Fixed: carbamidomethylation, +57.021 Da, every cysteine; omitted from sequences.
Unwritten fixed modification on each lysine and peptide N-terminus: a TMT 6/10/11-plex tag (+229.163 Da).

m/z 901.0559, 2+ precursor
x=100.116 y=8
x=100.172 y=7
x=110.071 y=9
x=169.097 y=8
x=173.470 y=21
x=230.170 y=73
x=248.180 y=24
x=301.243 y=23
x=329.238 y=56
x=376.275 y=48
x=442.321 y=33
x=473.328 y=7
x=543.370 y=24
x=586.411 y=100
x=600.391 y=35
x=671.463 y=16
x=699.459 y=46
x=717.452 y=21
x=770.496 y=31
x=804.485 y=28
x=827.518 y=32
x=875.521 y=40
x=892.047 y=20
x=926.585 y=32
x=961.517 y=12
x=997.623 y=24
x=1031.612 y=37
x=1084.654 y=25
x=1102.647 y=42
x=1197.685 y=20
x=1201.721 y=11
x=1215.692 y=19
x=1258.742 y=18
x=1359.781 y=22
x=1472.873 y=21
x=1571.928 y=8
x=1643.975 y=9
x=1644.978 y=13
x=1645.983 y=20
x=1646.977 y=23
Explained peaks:
  376.275 y1
  586.411 y3
  717.452 y4
  804.485 y5
  875.521 y6
  1031.612 y8
  1102.647 y9
  1201.721 y10
  1258.742 y11
  1359.781 y12
  1472.873 y13
  329.238 b1
  442.321 b2
  543.370 b3
  600.391 b4
  699.459 b5
  770.496 b6
  827.518 b7
  926.585 b8
  997.623 b9
  1084.654 b10
  1215.692 b11
  1197.685 b11-H2O
  301.243 a1
  671.463 a5
  892.047 p-H2O^2
  230.170 tag ion
Top hit: VLTGVAGVASMPLK - firm
Molecular formula: C76[13C]8H147N17[15N]2O21S | Theoretical neutral mass: 1800.0949 Da | Precursor mass error: +1.3 ppm | Backbone bonds with an ion: 12 of 13 | Protein match: Putative lipid-binding protein (CTHT_0056130, G0SC68) | Organism: Chaetomium thermophilum | Measured neutral mass: 1800.097 Da | Order taken from the database: P12-L13

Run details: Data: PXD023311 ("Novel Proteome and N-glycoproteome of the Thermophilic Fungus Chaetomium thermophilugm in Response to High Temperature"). Biological source: Thermochaetoides thermophila. Recorded for this sample: strain: CGMCC 3.17990; material: mycelium; medium: CCM medium; time: 3 days growth; temperature: 30, 50 and 55 °C mixed in one TMT set; fraction: 15. For digestion, trypsin was used. Precursors were fragmented using HCD; instrument: Q Exactive Plus.